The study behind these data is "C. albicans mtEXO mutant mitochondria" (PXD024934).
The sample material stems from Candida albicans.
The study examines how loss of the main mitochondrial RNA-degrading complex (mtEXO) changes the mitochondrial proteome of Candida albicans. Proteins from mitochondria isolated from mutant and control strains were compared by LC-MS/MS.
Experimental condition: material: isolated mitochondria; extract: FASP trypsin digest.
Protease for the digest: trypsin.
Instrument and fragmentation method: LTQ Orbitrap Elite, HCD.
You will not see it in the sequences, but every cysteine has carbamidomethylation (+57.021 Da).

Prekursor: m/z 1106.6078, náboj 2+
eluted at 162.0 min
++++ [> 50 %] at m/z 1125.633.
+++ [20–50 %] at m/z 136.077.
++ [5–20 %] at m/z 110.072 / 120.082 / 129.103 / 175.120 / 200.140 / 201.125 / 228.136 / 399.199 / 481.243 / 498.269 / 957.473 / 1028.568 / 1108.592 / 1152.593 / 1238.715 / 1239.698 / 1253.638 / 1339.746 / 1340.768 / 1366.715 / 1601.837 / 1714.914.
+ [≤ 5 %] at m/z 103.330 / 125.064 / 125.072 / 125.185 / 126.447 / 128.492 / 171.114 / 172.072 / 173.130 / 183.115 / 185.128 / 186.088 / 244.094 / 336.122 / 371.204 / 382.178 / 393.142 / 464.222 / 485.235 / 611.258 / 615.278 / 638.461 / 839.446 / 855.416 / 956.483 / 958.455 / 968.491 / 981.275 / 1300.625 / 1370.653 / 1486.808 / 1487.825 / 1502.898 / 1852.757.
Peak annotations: 175.120 -> y1, 1028.568 -> y10, 1125.633 -> y11, 1238.715 -> y12, 1339.746 -> y13, 1486.808 -> y14, 1601.837 -> y15, 1714.914 -> y16, 228.136 -> b2, 399.199 -> b4, 498.269 -> b5, 1108.592 -> y11-NH3, 382.178 -> b4-NH3, 481.243 -> b5-NH3, 956.483 -> b9-H2O, 957.473 -> b9-NH3, 200.140 -> a2, 371.204 -> a4, 171.114 -> internal LG, 172.072 -> internal GN, 173.130 -> internal SL-CO, 183.115 -> internal SL-H2O, 185.128 -> internal AL, 201.125 -> internal SL, 120.082 -> imm F
Peptide: NLGNVLDFTLPPPSSLTSALR
Reliability: very strong, 99%
Modifications: none | Elemental formula: C99H162N26O31 | Precursor error: +5.0 ppm | Share of listed intensity explained: 62% | Backbone bonds with an ion: 10 of 20 | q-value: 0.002 | Protein: Peroxisome assembly protein 12 (PEX12, A0A1D8PGB2) | Position in protein: 303-323 | Precursor neutral mass: 2211.201 Da | Order taken from the database: N1-L2, G3-N4, P12-L20